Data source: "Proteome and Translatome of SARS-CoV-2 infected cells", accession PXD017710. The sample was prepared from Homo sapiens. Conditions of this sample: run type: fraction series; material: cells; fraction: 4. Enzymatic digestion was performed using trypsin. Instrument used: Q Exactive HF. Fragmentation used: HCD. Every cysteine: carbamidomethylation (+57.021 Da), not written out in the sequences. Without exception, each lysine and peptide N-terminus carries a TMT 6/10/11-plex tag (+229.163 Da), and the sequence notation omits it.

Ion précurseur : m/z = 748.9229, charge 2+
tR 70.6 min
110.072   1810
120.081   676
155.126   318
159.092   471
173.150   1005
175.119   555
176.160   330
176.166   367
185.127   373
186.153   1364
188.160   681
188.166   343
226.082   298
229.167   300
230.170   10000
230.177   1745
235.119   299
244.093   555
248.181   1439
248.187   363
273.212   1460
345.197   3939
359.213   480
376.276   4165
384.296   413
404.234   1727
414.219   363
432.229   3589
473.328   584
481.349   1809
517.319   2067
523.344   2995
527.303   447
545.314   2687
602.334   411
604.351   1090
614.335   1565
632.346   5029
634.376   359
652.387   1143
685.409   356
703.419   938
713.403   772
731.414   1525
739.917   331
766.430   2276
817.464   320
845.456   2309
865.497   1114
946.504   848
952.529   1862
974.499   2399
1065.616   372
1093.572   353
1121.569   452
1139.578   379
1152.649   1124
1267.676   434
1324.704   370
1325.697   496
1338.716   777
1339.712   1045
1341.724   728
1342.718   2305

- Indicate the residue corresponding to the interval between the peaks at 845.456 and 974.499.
  A residue mass of 129.043, that of glutamate (E), matches the observed gap of 129.043.

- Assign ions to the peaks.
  {"y1": 376.276, "y2": 523.344, "y3": 652.387, "y4": 766.430, "y5": 865.497, "y6": 952.529, "y7": 1065.616, "y8": 1152.649, "b1": 345.197, "b2": 432.229, "b3": 545.314, "b4": 632.346, "b5": 731.414, "b6": 845.456, "b7": 974.499, "b8": 1121.569, "y3-H2O": 634.376, "b2-H2O": 414.219, "b3-H2O": 527.303, "b4-H2O": 614.335, "b5-H2O": 713.403, "a2": 404.234, "a3": 517.319, "a4": 604.351, "a5": 703.419, "a6": 817.464, "a7": 946.504, "a8": 1093.572, "precursor-H2O(2+)": 739.917, "int NE-H2O": 226.082, "int NE": 244.093, "imm(F)": 120.081, "tag ion": 230.170}

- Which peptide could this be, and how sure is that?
  DSLSVNEFK
Match confidence: secure, 99%
Not ruled out: n/a

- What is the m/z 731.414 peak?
  m/z 731.414 is b5: the first 5 residues (DSLSV), charge 1+.

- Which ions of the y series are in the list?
  y1, y2, y3, y4, y5, y6, y7 and y8.